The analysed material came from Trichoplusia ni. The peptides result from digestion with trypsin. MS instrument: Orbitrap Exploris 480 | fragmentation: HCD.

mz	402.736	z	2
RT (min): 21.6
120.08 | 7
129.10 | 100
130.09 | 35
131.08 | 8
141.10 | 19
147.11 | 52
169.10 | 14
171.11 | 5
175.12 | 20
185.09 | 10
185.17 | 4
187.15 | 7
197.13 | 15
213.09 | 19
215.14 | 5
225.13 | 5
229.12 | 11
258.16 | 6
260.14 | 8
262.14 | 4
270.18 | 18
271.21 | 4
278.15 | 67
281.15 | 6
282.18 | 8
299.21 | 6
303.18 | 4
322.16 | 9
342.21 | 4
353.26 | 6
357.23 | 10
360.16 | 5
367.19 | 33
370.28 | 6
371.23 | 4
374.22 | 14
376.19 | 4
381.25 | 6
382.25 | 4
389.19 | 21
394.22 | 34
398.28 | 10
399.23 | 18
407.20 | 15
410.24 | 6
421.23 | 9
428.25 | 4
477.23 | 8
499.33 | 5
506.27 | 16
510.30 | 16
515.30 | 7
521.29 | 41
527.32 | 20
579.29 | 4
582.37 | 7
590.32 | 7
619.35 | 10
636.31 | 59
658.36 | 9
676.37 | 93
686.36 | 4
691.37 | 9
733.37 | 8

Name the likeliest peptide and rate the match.
KGLVEMK
Match confidence: confident, 99%

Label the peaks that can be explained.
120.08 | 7 [unassigned]
129.10 | 100 [y1-H2O]
130.09 | 35 [y1-NH3]
131.08 | 8 [unassigned]
141.10 | 19 [unassigned]
147.11 | 52 [y1]
169.10 | 14 [b2-NH3]
171.11 | 5 [int(GL)]
175.12 | 20 [unassigned]
185.09 | 10 [unassigned]
185.17 | 4 [unassigned]
187.15 | 7 [unassigned]
197.13 | 15 [unassigned]
213.09 | 19 [unassigned]
215.14 | 5 [unassigned]
225.13 | 5 [unassigned]
229.12 | 11 [int(VE)]
258.16 | 6 [unassigned]
260.14 | 8 [y2-H2O]
262.14 | 4 [unassigned]
270.18 | 18 [int(GLV)]
271.21 | 4 [a3]
278.15 | 67 [y2]
281.15 | 6 [unassigned]
282.18 | 8 [b3-NH3]
299.21 | 6 [b3]
303.18 | 4 [unassigned]
322.16 | 9 [unassigned]
342.21 | 4 [int(LVE)]
353.26 | 6 [unassigned]
357.23 | 10 [unassigned]
360.16 | 5 [int(VEM)]
367.19 | 33 [unassigned]
370.28 | 6 [a4]
371.23 | 4 [unassigned]
374.22 | 14 [unassigned]
376.19 | 4 [unassigned]
381.25 | 6 [b4-NH3]
382.25 | 4 [unassigned]
389.19 | 21 [y3-H2O]
394.22 | 34 [precursor-NH3 2+]
398.28 | 10 [b4]
399.23 | 18 [int(GLVE)]
407.20 | 15 [y3]
410.24 | 6 [unassigned]
421.23 | 9 [unassigned]
428.25 | 4 [unassigned]
477.23 | 8 [unassigned]
499.33 | 5 [a5]
506.27 | 16 [y4]
510.30 | 16 [b5-NH3]
515.30 | 7 [unassigned]
521.29 | 41 [unassigned]
527.32 | 20 [b5]
579.29 | 4 [unassigned]
582.37 | 7 [unassigned]
590.32 | 7 [unassigned]
619.35 | 10 [y5]
636.31 | 59 [unassigned]
658.36 | 9 [b6]
676.37 | 93 [y6]
686.36 | 4 [unassigned]
691.37 | 9 [unassigned]
733.37 | 8 [unassigned]

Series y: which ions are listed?
y1, y2, y3, y4, y5 and y6.

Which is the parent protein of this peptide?
RE1-silencing transcription factor-like isoform X4 (LOC113493546, A0A7E5VGK3), residues 978 to 984.

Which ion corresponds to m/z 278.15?
Peak m/z 278.15 -> y2: the last 2 residues (MK), charge 1+.

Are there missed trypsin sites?
missed=1; after K1.